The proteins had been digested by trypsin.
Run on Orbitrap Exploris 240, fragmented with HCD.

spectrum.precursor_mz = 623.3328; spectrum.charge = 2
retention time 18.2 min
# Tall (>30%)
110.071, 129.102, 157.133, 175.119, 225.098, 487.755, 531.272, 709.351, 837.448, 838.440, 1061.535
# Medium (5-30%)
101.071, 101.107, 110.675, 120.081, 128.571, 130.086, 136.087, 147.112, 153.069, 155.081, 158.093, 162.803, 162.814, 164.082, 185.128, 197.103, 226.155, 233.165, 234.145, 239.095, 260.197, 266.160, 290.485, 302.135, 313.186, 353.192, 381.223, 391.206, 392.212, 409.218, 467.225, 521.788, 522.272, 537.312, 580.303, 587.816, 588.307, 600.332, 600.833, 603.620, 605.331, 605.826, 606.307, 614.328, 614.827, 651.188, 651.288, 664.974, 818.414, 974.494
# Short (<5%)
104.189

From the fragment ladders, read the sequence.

The precursor's neutral mass is 1244.651 Da, given m/z 623.3328 and charge 2+.

y ions: C-terminus first, starting mass water plus a proton (19.018):
y1 175.119: +156.101 = R
y3 467.225: +292.106 = a mass that would fit E + Y
y4 580.303: +113.078 = L/I
y5 709.351: +129.048 = E
y6 837.448: +128.097 = K
y7 974.494: +137.046 = H
y8 1061.535: +87.041 = S
Going from the last y ion to the whole peptide (MH+): 184.12 = a mass that would fit A + L/I

b series, reading in from the N-terminus, initial value a proton (1.007):
b2 185.128: +184.121 = a mass that would fit A + L/I
b4 409.218: +224.090 = a mass that would fit H + S
b5 537.312: +128.094 = K

These singly charged ions give only part of the sequence: (184.121 Da)SHKEL(292.106 Da)R. Each L may be isoleucine.

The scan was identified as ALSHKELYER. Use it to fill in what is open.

The gap of 184.121 is AL, calculated 184.121.
The gap of 292.106 is YE, calculated 292.106.
Total: 1244.651 Da calculated, 1244.651 Da from the precursor.

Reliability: near certain, 99%
Assignments:
- 101.11: imm. K
- 110.07: imm. H
- 157.13: a2+
- 158.09: y1-NH3+
- 175.12: y1+
- 185.13: b2+
- 197.10: SH-CO internal
- 225.10: SH internal
- 266.16: HK internal
- 353.19: SHK internal
- 381.22: b7-H2O++
- 391.21: b4-H2O+
- 409.22: b4+
- 467.23: y3+
- 487.76: y7++
- 522.27: y8-H2O++
- 531.27: y8++
- 537.31: b5+
- 580.30: y4+
- 587.82: y9++
- 614.33: parent-H2O++
- 614.83: parent-NH3++
- 709.35: y5+
- 837.45: y6+
- 974.49: y7+
- 1061.54: y8+